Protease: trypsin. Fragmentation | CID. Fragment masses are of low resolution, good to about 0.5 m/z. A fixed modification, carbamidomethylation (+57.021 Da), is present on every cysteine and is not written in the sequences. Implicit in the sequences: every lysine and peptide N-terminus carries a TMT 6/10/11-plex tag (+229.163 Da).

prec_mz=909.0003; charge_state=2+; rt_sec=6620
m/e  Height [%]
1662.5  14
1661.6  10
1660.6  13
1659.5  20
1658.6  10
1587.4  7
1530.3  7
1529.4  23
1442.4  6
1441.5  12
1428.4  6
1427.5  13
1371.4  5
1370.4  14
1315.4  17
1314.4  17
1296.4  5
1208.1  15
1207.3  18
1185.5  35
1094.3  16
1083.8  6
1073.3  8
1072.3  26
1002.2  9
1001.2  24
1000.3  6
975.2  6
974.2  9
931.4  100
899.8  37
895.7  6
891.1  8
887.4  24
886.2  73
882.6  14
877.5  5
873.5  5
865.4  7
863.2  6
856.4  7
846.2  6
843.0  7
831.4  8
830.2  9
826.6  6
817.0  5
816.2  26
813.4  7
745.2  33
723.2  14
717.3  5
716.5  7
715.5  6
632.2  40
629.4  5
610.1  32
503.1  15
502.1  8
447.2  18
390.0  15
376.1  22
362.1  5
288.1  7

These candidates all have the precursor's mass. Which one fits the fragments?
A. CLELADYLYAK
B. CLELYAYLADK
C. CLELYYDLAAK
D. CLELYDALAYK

Pick A, CLELADYLYAK. Compare the matched b and y ions: 20 for A, 10 for B, 12 for C and 14 for D.

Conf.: 99%
Peak labels: 362.1 a1, 376.1 y1, 390.0 b1, 447.2 y2, 503.1 b2, 610.1 y3, 632.2 b3, 723.2 y4, 745.2 b4, 816.2 b5, 817.0 b5 isotope, 886.2 y5, 887.4 y5 isotope, 899.8 parent-H2O(2+), 931.4 b6, 1001.2 y6, 1002.2 y6 isotope, 1072.3 y7, 1073.3 y7 isotope, 1094.3 b7, 1185.5 y8, 1207.3 b8, 1208.1 b8 isotope, 1296.4 y9-H2O, 1314.4 y9, 1315.4 y9 isotope, 1370.4 b9, 1371.4 b9 isotope, 1427.5 y10, 1428.4 y10 isotope, 1441.5 b10, 1442.4 b10 isotope